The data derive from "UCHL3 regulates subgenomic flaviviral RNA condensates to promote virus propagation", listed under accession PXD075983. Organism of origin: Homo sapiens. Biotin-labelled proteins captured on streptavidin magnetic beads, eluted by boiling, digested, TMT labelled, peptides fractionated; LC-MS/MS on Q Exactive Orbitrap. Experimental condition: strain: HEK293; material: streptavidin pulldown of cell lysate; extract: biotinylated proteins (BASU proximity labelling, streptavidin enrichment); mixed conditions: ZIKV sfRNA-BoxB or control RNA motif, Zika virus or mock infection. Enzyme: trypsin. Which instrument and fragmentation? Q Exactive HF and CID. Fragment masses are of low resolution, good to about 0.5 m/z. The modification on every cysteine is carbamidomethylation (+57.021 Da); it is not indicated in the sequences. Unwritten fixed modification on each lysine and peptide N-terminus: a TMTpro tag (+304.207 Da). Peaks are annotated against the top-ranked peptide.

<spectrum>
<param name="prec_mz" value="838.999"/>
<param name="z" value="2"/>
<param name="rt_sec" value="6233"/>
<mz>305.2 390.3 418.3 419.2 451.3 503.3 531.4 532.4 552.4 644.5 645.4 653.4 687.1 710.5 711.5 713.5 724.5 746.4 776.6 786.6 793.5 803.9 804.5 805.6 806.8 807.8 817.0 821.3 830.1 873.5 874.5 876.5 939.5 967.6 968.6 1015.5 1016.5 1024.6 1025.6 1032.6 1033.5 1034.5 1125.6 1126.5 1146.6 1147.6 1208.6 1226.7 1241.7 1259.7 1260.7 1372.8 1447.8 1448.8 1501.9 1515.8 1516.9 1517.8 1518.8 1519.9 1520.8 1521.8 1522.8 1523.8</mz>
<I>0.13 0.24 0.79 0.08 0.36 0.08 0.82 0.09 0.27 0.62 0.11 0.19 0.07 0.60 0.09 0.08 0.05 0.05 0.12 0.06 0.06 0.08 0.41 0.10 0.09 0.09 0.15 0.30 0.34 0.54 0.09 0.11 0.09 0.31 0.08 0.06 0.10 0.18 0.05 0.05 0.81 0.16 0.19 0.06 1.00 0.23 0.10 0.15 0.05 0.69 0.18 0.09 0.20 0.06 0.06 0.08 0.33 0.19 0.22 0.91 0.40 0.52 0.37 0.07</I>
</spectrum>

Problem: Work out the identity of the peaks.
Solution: y7 1146.6; b2 531.4; y6 1033.5; b1 418.3; y8 1259.7; b3 644.5; y4 710.5; y5 873.5; b4 804.5; y1 451.3; precursor-H2O 2+ 830.1; b5 967.6; y2 552.4; a1 390.3; y7 isotope 1147.6; y3 653.4; b7 1125.6; b6 1024.6; y8 isotope 1260.7; y6 isotope 1034.5; b8 1226.7; b3 isotope 645.4; b8-H2O 1208.6; b4 isotope 805.6; y6-NH3 1016.5; b2 isotope 532.4; y4 isotope 711.5; y5 isotope 874.5; b5 isotope 968.6; b1 isotope 419.2; a2 503.3; b4-H2O 786.6; b7 isotope 1126.5; y6-H2O 1015.5; b6 isotope 1025.6; y8-H2O 1241.7

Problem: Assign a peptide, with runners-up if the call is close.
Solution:
1. LILCYGTTK (confidence 99%)

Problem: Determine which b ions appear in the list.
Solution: b1, b2, b3, b4, b5, b6, b7 and b8.